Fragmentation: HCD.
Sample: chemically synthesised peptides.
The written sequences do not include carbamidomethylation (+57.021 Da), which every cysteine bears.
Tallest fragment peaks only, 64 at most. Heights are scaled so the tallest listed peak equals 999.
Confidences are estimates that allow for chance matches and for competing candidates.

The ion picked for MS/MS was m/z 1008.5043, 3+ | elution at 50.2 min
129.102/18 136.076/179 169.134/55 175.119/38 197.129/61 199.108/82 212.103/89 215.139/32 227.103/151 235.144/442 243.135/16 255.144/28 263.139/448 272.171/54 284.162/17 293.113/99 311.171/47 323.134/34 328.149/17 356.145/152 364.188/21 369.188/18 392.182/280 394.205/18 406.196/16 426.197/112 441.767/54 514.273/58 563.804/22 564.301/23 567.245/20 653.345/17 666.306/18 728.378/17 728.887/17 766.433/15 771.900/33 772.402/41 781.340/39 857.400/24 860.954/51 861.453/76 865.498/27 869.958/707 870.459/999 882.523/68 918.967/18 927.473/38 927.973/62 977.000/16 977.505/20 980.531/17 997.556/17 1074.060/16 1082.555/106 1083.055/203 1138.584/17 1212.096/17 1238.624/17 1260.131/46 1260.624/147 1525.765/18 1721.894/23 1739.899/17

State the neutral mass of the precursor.
The value is 3022.491 Da, the product of (m/z − 1.00728) and 3.

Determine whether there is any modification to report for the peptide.
The answer is no.

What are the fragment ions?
[(175.119, "y1 +R"), (272.171, "y2 +P"), (514.273, "y5 +GAN"), (882.523, "y8 +VIR"), (441.767, "y8++"), (997.556, "y9 +D"), (563.804, "y10++ +E"), (728.378, "y13++ +SLE"), (771.900, "y14++ +S"), (869.958, "y16++ +PV"), (927.473, "y17++ +D"), (977.000, "y18++ +V"), (1082.555, "y20++ +PN"), (1260.131, "y23++ +PEE"), (263.139, "b2 +VY"), (392.182, "b3 +E"), (255.144, "y2-NH3"), (369.188, "y3-NH3"), (653.345, "y6-NH3"), (766.433, "y7-NH3"), (865.498, "y8-NH3"), (980.531, "y9-NH3"), (1238.624, "y11-NH3"), (1525.765, "y14-NH3"), (1721.894, "y16-NH3"), (860.954, "y16-H2O++"), (861.453, "y16-NH3++"), (918.967, "y17-NH3++"), (235.144, "a2"), (364.188, "a3"), (169.134, "int PV-CO"), (197.129, "int PV"), (199.108, "int PE-CO"), (212.103, "int PN"), (215.139, "int EI-CO"), (227.103, "int PE"), (243.135, "int EI"), (284.162, "int PVS"), (293.113, "int YE"), (311.171, "int PNV"), (356.145, "int PEE"), (406.196, "int YEI"), (426.197, "int PNVD"), (567.245, "int PEEPN"), (666.306, "int PEEPNV"), (136.076, "Imm-Y"), (564.301, "y10++ iso1"), (772.402, "y14++ iso1"), (870.459, "y16++ iso1"), (927.973, "y17++ iso1"), (977.505, "y18++ iso1"), (1083.055, "y20++ iso1")]

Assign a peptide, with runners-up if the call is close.
VYEIPEEPNVDPVSSLEEDVIRGANPR - 0.99